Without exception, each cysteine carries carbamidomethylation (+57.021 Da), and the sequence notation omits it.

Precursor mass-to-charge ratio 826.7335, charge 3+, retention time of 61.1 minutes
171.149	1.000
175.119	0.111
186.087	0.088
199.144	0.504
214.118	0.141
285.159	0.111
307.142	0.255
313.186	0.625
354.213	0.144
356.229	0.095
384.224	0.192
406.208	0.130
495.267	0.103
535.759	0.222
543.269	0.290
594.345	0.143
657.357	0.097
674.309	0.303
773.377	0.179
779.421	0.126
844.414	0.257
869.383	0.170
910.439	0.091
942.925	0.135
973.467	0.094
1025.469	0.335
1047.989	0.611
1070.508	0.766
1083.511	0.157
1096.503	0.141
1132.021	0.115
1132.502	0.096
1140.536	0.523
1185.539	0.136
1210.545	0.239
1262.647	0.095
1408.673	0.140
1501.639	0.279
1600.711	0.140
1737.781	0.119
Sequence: VVNAPIFHVNSDDPEAVMHVCK [0.99]
Precursor error: -1.8 ppm
Matched intensity: 82%
Bond coverage: 16 of 21
Marked peaks:
171.149	1.000 (a2)
175.119	0.111 (?)
186.087	0.088 (int NA)
199.144	0.504 (b2)
214.118	0.141 (int VN)
285.159	0.111 (?)
307.142	0.255 (y2)
313.186	0.625 (b3)
354.213	0.144 (?)
356.229	0.095 (a4)
384.224	0.192 (b4)
406.208	0.130 (y3)
495.267	0.103 (int PIFH)
535.759	0.222 (y9²⁺)
543.269	0.290 (y4)
594.345	0.143 (?)
657.357	0.097 (?)
674.309	0.303 (y5)
773.377	0.179 (y6)
779.421	0.126 (?)
844.414	0.257 (y7)
869.383	0.170 (y15²⁺)
910.439	0.091 (?)
942.925	0.135 (y16²⁺)
973.467	0.094 (y8)
1025.469	0.335 (?)
1047.989	0.611 (y18²⁺)
1070.508	0.766 (y9)
1083.511	0.157 (y19²⁺)
1096.503	0.141 (?)
1132.021	0.115 (y20-NH3²⁺)
1132.502	0.096 (?)
1140.536	0.523 (y20²⁺)
1185.539	0.136 (y10)
1210.545	0.239 (?)
1262.647	0.095 (?)
1408.673	0.140 (b13)
1501.639	0.279 (y13)
1600.711	0.140 (y14)
1737.781	0.119 (y15)

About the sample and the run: The specimen is from Nasonia vitripennis. The peptides result from digestion with trypsin. For these measurements the instrument was Q Exactive HF.